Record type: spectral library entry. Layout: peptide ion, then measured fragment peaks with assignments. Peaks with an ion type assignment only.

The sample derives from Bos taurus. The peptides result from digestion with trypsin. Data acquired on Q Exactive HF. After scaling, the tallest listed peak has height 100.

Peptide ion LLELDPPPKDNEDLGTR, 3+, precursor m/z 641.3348
199.180	36	a2
215.139	5	int(LE-CO)
225.124	4	int(LE-H2O)
227.175	24	b2
243.134	9	int(LE)
356.217	11	b3
358.162	3	int(ELD)
446.271	16	y4
572.786	15	y10²⁺
621.309	41	y11²⁺
669.835	100	y12²⁺
699.291	4	int(PKDNED)
804.380	3	y7
919.404	3	y8
1144.558	11	y10
Estimated probability: 99%

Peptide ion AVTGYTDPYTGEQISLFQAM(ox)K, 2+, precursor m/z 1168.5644
171.112	24	b2
294.147	33	y2
301.188	16	a4
311.171	27	b4-H2O
322.139	26	int(TGY)
329.182	16	b4
365.186	36	y3
464.248	25	a5
492.242	22	b5
493.243	31	y4
576.312	13	y5-CH4SO
640.310	30	y5
690.309	21	b7-H2O
708.313	31	b7
776.422	15	y7-CH4SO
814.897	21	y14²⁺
840.428	44	y7
1267.621	32	y11
1368.689	24	y12
1564.786	40	y14-CH4SO
1628.790	100	y14
1743.833	24	y15
1844.852	19	y16
Estimated probability: 99%

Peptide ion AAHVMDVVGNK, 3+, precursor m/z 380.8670
84.081	40	K-NH3 immonium
87.056	12	N immonium
88.040	10	D immonium
104.053	11	M immonium
110.071	37	H immonium
115.087	6	a2
129.102	100	y1-H2O
130.086	32	y1-NH3
147.113	97	y1
209.126	12	y4²⁺
243.143	6	y2-H2O
244.129	7	y2-NH3
261.156	15	y2
271.141	6	int(VGN)
280.140	41	b3
301.151	7	y3-NH3
313.143	6	b6²⁺
318.177	90	y3
351.212	9	a4
379.209	35	b4
417.246	77	y4
483.200	18	int(HVMD)
510.249	12	b5
516.312	6	y5
625.276	70	b6
724.340	17	b7
Estimated probability: 99%

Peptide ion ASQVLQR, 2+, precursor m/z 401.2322
60.045	18	S immonium
72.081	21	V immonium
84.045	22	Q-NH3 immonium
86.097	33	L/I immonium
101.071	100	Q immonium
112.087	6	R-NH3 immonium
131.081	40	a2
141.066	11	b2-H2O
158.092	8	y1-NH3
159.076	36	b2
175.119	60	y1
269.126	18	b3-H2O
286.151	12	y2-NH3
287.133	13	b3
303.177	32	y2
322.197	4	y5²⁺
357.200	12	y6-NH3²⁺
386.201	4	b4
392.231	4	parent-H2O²⁺
399.233	7	y3-NH3
416.261	87	y3
515.329	85	y4
626.363	18	y5-NH3
643.392	27	y5
730.421	5	y6
Estimated probability: 99%

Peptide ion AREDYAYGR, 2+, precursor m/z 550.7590
84.045	45	E-H2O immonium
112.087	40	R-NH3 immonium
136.075	68	Y immonium
158.092	27	y1-NH3
175.118	100	y1
211.118	67	b2-NH3
215.114	31	y2-NH3
472.214	94	b4
506.726	48	y8-NH3²⁺
629.302	97	y5
744.330	36	y6
873.378	61	y7
926.397	38	b8
Estimated probability: 99%